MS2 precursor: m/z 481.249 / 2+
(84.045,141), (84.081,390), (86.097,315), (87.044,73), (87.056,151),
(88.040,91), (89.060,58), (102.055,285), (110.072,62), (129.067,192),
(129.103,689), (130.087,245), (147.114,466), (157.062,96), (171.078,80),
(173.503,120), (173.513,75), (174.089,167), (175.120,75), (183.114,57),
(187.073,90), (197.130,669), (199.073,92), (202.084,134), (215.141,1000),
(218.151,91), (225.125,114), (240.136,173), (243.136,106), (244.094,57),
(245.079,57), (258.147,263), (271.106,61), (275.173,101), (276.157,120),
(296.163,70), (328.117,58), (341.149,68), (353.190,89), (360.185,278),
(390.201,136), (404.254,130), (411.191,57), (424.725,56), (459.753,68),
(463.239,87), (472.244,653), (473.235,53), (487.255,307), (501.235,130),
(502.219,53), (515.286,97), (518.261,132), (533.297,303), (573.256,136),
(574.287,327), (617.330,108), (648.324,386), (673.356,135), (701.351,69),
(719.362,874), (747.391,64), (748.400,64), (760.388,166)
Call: EIADEKEK (very strong, 99%)
Mods: none
Molecular formula: C40H68N10O17
Calculated mass: 960.4764 Da
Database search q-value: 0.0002
Protein match: Glucose-signaling factor 2 (GSF2, Q04697)
Position in protein: 377-384
Species: Saccharomyces cerevisiae
Measured neutral mass: 960.483 Da
Order taken from the database: E1-I2
Ions assigned:
(84.045,141) "imm E-H2O", (84.081,390) "imm K-NH3", (86.097,315) "imm L/I", (87.044,73) "n/a", (87.056,151) "n/a",
(88.040,91) "imm D", (89.060,58) "n/a", (102.055,285) "a1", (110.072,62) "n/a", (129.067,192) "n/a",
(129.103,689) "y1-H2O", (130.087,245) "y1-NH3", (147.114,466) "y1", (157.062,96) "n/a", (171.078,80) "n/a",
(173.503,120) "n/a", (173.513,75) "n/a", (174.089,167) "n/a", (175.120,75) "n/a", (183.114,57) "n/a",
(187.073,90) "internal-AD", (197.130,669) "n/a", (199.073,92) "n/a", (202.084,134) "n/a", (215.141,1000) "a2",
(218.151,91) "n/a", (225.125,114) "b2-H2O", (240.136,173) "n/a", (243.136,106) "b2", (244.094,57) "n/a",
(245.079,57) "internal-DE", (258.147,263) "y2-H2O", (271.106,61) "n/a", (275.173,101) "n/a", (276.157,120) "y2",
(296.163,70) "b3-H2O", (328.117,58) "n/a", (341.149,68) "n/a", (353.190,89) "n/a", (360.185,278) "y6²⁺",
(390.201,136) "n/a", (404.254,130) "y3", (411.191,57) "b4-H2O", (424.725,56) "n/a", (459.753,68) "n/a",
(463.239,87) "n/a", (472.244,653) "parent-H2O²⁺", (473.235,53) "n/a", (487.255,307) "n/a", (501.235,130) "n/a",
(502.219,53) "internal-DEKE", (515.286,97) "y4-H2O", (518.261,132) "n/a", (533.297,303) "y4", (573.256,136) "n/a",
(574.287,327) "n/a", (617.330,108) "n/a", (648.324,386) "y5", (673.356,135) "n/a", (701.351,69) "y6-H2O",
(719.362,874) "y6", (747.391,64) "n/a", (748.400,64) "n/a", (760.388,166) "n/a"
Probable second peptide in the scan: NSSVSPNEK (2+, m/z 481.24): b2 202.084, y3 390.201, y4 487.255, y5 574.287, y6 673.356, y7 760.388

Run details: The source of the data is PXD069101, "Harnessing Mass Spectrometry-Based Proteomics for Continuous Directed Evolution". Species sampled: Saccharomyces cerevisiae. The sample: method: nano C18 LC, Orbitrap Fusion DDA, label-free. enzyme=trypsin. Fragmentation | HCD.